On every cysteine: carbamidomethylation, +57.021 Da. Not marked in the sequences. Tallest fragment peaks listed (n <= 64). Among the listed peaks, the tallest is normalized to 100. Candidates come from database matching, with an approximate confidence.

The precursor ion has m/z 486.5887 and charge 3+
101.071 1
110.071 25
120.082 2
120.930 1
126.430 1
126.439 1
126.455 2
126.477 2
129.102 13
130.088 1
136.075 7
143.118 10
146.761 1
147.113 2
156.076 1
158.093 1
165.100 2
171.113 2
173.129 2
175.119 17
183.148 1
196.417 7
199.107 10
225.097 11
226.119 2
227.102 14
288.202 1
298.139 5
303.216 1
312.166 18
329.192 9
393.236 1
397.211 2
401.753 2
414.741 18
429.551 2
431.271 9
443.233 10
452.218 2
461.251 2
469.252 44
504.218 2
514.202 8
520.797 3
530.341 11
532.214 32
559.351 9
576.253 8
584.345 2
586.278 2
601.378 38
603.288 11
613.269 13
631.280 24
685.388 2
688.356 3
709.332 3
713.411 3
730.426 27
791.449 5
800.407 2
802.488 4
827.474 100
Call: HSSYGVPEAVQKR
Estimated confidence: very high, 99%
Chemical formula: C63H100N20O20
Monoisotopic mass: 1456.7423 Da
Mass error: +1.4 ppm
Protein match: Uncharacterized protein (SMACR_09267, A0A8S8ZEP6)
Position in protein: 445-457
Order taken from the database: H1-S2, S3-G5
Identified fragments:
101.071 1 Q immonium
110.071 25 H immonium
120.082 2 unassigned
120.930 1 unassigned
126.430 1 unassigned
126.439 1 unassigned
126.455 2 unassigned
126.477 2 unassigned
129.102 13 unassigned
130.088 1 unassigned
136.075 7 Y immonium
143.118 10 int. AV-CO
146.761 1 unassigned
147.113 2 unassigned
156.076 1 unassigned
158.093 1 y1-NH3
165.100 2 unassigned
171.113 2 int. AV
173.129 2 unassigned
175.119 17 y1
183.148 1 unassigned
196.417 7 unassigned
199.107 10 int. PE-CO
225.097 11 b2
226.119 2 unassigned
227.102 14 int. PE
288.202 1 unassigned
298.139 5 int. PEA
303.216 1 y2
312.166 18 unassigned
329.192 9 unassigned
393.236 1 unassigned
397.211 2 unassigned
401.753 2 unassigned
414.741 18 unassigned
429.551 2 unassigned
431.271 9 y3
443.233 10 unassigned
452.218 2 unassigned
461.251 2 unassigned
469.252 44 unassigned
504.218 2 a5
514.202 8 b5-H2O
520.797 3 unassigned
530.341 11 y4
532.214 32 b5
559.351 9 unassigned
576.253 8 unassigned
584.345 2 y5-NH3
586.278 2 unassigned
601.378 38 y5
603.288 11 a6
613.269 13 b6-H2O
631.280 24 b6
685.388 2 unassigned
688.356 3 unassigned
709.332 3 unassigned
713.411 3 unassigned
730.426 27 y6
791.449 5 unassigned
800.407 2 unassigned
802.488 4 unassigned
827.474 100 y7

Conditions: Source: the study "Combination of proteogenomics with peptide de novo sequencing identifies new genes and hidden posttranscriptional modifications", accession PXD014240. The sample was taken from Sordaria macrospora. Peptides were produced with trypsin as the protease.